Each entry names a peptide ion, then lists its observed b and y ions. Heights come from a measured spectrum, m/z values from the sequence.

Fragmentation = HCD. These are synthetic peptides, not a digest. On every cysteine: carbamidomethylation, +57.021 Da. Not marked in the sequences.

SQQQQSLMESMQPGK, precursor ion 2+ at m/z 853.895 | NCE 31
147.113 : 8 (y1)
204.134 : 10 (y2)
216.098 : 26 (b2)
301.187 : 100 (y3)
344.156 : 15 (b3)
429.246 : 4 (y4)
472.215 : 9 (b4)
560.286 : 3 (y5)
600.274 : 6 (b5)
647.318 : 16 (y6)
687.306 : 2 (b6)
776.361 : 13 (y7)
907.401 : 21 (y8)
1020.485 : 12 (y9)
1107.517 : 25 (y10)
1235.576 : 12 (y11)
1363.634 : 8 (y12)
1491.693 : 2 (y13)

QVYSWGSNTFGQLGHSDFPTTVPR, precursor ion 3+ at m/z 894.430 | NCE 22
175.119 : 1 (y1)
228.134 : 27 (b2)
272.172 : 6 (y2)
391.198 : 11 (b3)
478.230 : 12 (b4)
578.791 : 4 (y10^2)
607.302 : 6 (y11^2)
663.844 : 5 (y12^2)
664.309 : 9 (b5)
670.388 : 6 (y6)
721.330 : 3 (b6)
756.384 : 13 (y14^2)
817.457 : 7 (y7)
829.918 : 8 (y15^2)
880.442 : 14 (y16^2)
937.463 : 10 (y17^2)
980.979 : 18 (y18^2)
1006.450 : 4 (b18^2)
1009.490 : 100 (y19^2)
1019.516 : 5 (y9)
1102.530 : 38 (y20^2)
1146.046 : 21 (y21^2)
1213.596 : 3 (y11)
1227.577 : 43 (y22^2)

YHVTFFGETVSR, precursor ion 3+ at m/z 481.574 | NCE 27
175.119 : 7 (y1)
181.113 : 2 (y3^2)
231.637 : 8 (y4^2)
251.126 : 1 (b4^2)
262.151 : 32 (y2)
296.158 : 1 (y5^2)
301.130 : 18 (b2)
324.661 : 1 (b5^2)
361.219 : 34 (y3)
398.195 : 5 (b6^2)
398.203 : 5 (y7^2)
400.198 : 12 (b3)
426.706 : 2 (b7^2)
462.267 : 76 (y4)
491.227 : 1 (b8^2)
501.246 : 11 (b4)
541.751 : 1 (b9^2)
591.310 : 22 (y5)
648.314 : 100 (b5)
648.331 : 100 (y6)
795.382 : 16 (b6)
795.400 : 16 (y7)
852.404 : 14 (b7)
942.468 : 1 (y8)
981.446 : 6 (b8)
1082.494 : 1 (b9)

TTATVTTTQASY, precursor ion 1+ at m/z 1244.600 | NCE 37
182.081 : 8 (y1)
203.103 : 100 (b2)
269.113 : 19 (y2)
274.140 : 37 (b3)
340.150 : 6 (y3)
375.187 : 54 (b4)
474.256 : 15 (b5)
575.304 : 8 (b6)

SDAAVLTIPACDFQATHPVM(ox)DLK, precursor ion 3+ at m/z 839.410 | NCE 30
147.113 : 4 (y1)
203.066 : 7 (b2)
260.197 : 12 (y2)
274.103 : 37 (b3)
345.140 : 48 (b4)
375.224 : 3 (y3)
444.209 : 24 (b5)
522.259 : 4 (y4)
557.293 : 7 (b6)
651.829 : 1 (y11^2)
658.341 : 5 (b7)
718.380 : 22 (y6)
789.358 : 6 (y13^2)
824.877 : 3 (y14^2)
855.439 : 6 (y7)
873.403 : 100 (y15^2)
929.945 : 12 (y16^2)
948.451 : 2 (b18^2)
956.487 : 5 (y8)
980.469 : 8 (y17^2)
1027.524 : 6 (y9)
1037.011 : 9 (y18^2)
1086.545 : 2 (y19^2)
1155.583 : 2 (y10)
1157.582 : 1 (y21^2)
1302.651 : 4 (y11)
1417.678 : 2 (y12)
1577.709 : 1 (y13)
1648.746 : 1 (y14)
1745.799 : 6 (y15)

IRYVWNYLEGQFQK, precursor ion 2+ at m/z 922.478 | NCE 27
147.113 : 34 (y1)
270.192 : 22 (b2)
275.171 : 51 (y2)
422.240 : 70 (y3)
433.256 : 6 (b3)
498.259 : 7 (b7^2)
532.324 : 37 (b4)
550.298 : 8 (y4)
554.801 : 5 (b8^2)
607.320 : 93 (y5)
619.322 : 14 (b9^2)
647.833 : 7 (b10^2)
711.862 : 15 (b11^2)
718.404 : 33 (b5)
736.362 : 36 (y6)
785.396 : 17 (b12^2)
832.446 : 42 (b6)
849.425 : 39 (b13^2)
849.446 : 39 (y7)
995.510 : 42 (b7)
1012.510 : 19 (y8)
1108.594 : 66 (b8)
1126.553 : 16 (y9)
1237.636 : 100 (b9)
1294.658 : 30 (b10)
1312.632 : 20 (y10)
1411.700 : 5 (y11)
1422.716 : 73 (b11)
1569.785 : 59 (b12)
1574.764 : 16 (y12)
1697.844 : 21 (b13)

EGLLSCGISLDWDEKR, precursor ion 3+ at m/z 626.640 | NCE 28
175.119 : 7 (y1)
187.071 : 29 (b2)
300.155 : 33 (b3)
303.214 : 3 (y2)
367.185 : 3 (y5^2)
413.239 : 5 (b4)
432.257 : 2 (y3)
481.241 : 2 (y7^2)
500.271 : 2 (b5)
524.757 : 9 (y8^2)
581.299 : 4 (y9^2)
609.809 : 17 (y10^2)
689.825 : 34 (y11^2)
717.324 : 5 (b7)
733.341 : 100 (y12^2)
789.883 : 23 (y13^2)
830.408 : 9 (b8)
846.425 : 4 (y14^2)
848.390 : 5 (y6)
874.935 : 3 (y15^2)
917.440 : 2 (b9)
961.474 : 3 (y7)
1048.506 : 10 (y8)
1218.611 : 3 (y10)

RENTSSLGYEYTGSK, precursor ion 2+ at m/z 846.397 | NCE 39
147.113 : 66 (y1)
234.145 : 66 (y2)
286.151 : 10 (b2)
291.166 : 74 (y3)
392.214 : 57 (y4)
400.194 : 7 (b3)
423.209 : 6 (b8^2)
501.242 : 7 (b4)
555.277 : 25 (y5)
588.274 : 8 (b5)
675.306 : 37 (b6)
684.320 : 7 (y6)
788.390 : 21 (b7)
845.411 : 100 (b8)
904.405 : 5 (y8)
1008.474 : 40 (b9)
1137.517 : 89 (b10)
1300.580 : 7 (b11)
1458.650 : 3 (b13)

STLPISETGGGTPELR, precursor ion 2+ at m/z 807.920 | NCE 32
175.119 : 6 (y1)
189.087 : 9 (b2)
288.203 : 13 (y2)
302.171 : 2 (b3)
399.224 : 9 (b4)
417.246 : 1 (y3)
444.233 : 1 (y9^2)
512.308 : 1 (b5)
514.298 : 18 (y4)
552.270 : 1 (y11^2)
615.346 : 3 (y5)
657.338 : 45 (y13^2)
672.367 : 7 (y6)
713.880 : 7 (y14^2)
729.389 : 14 (y7)
786.410 : 42 (y8)
887.458 : 47 (y9)
1016.501 : 25 (y10)
1103.533 : 100 (y11)
1198.595 : 1 (b13)
1216.617 : 16 (y12)
1313.670 : 59 (y13)
1426.754 : 2 (y14)

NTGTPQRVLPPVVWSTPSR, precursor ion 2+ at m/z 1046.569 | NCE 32
175.119 : 36 (y1)
216.098 : 12 (b2)
359.204 : 16 (y3)
460.251 : 11 (y4)
630.857 : 11 (b12^2)
733.363 : 11 (y6)
755.379 : 24 (b7)
859.989 : 20 (y15^2)
939.023 : 15 (y17^2)
967.532 : 54 (b9)
1028.552 : 37 (y9)
1125.605 : 100 (y10)
1238.689 : 38 (y11)
1260.706 : 14 (b12)
1337.758 : 16 (y12)
1359.774 : 24 (b13)
1733.933 : 10 (b16)

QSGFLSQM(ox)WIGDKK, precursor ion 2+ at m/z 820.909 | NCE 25
147.113 : 32 (y1)
216.098 : 32 (b2)
275.208 : 87 (y2)
420.188 : 37 (b4)
447.256 : 99 (y4)
554.776 : 31 (y9^2)
560.340 : 49 (y5)
713.363 : 66 (y12^2)
746.420 : 50 (y6)
756.879 : 37 (y13^2)
893.455 : 27 (y7)
1021.514 : 30 (y8)
1108.546 : 100 (y9)
1194.561 : 23 (b10)
1221.630 : 49 (y10)
1366.610 : 37 (b12)
1425.719 : 24 (y12)

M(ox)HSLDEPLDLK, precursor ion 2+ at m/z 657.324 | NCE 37
147.113 : 75 (y1)
260.197 : 100 (y2)
285.102 : 94 (b2)
365.147 : 2 (b6^2)
372.134 : 28 (b3)
375.224 : 36 (y3)
413.674 : 5 (b7^2)
415.219 : 4 (y7^2)
485.218 : 5 (b4)
488.308 : 6 (y4)
583.806 : 12 (y10^2)
585.361 : 72 (y5)
600.245 : 21 (b5)
714.403 : 16 (y6)
729.287 : 44 (b6)
829.430 : 16 (y7)
939.424 : 1 (b8)
942.514 : 15 (y8)
1029.546 : 41 (y9)
1054.451 : 9 (b9)
1166.605 : 4 (y10)